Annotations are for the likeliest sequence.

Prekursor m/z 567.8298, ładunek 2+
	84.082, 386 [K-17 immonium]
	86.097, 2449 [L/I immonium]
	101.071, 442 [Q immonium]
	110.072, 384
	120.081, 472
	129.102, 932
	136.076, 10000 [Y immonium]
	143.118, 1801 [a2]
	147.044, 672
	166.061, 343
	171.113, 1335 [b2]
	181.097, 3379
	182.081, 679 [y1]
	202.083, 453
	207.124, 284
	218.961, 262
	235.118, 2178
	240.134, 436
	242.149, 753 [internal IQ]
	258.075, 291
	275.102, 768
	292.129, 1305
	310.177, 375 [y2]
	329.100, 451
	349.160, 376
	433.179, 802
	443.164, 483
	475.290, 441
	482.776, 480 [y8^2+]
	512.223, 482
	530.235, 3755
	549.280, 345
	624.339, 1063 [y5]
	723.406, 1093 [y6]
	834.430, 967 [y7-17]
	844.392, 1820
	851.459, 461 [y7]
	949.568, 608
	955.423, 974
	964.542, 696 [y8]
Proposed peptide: AVIQVGKEKY, probability 99%
Modifications: none
Chemical formula: C52H87N13O15
Precursor error: +0.5 ppm
Explained intensity: 50%
Cleavages seen: 6 of 9
Source protein: Rab11 family-interacting protein 1 (RAB11FIP1, Q6WKZ4)
Location: 43-52
Stretches of unproven order: A1-V2, G6-E8

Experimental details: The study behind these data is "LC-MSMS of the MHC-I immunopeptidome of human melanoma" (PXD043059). The sample was sourced from Homo sapiens. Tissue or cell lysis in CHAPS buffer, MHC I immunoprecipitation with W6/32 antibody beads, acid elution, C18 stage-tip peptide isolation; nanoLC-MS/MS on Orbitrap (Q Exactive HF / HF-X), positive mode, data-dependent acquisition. Conditions of this sample: extract: MHC class I immunoprecipitated peptides. No protease step here; the peptides were measured undigested.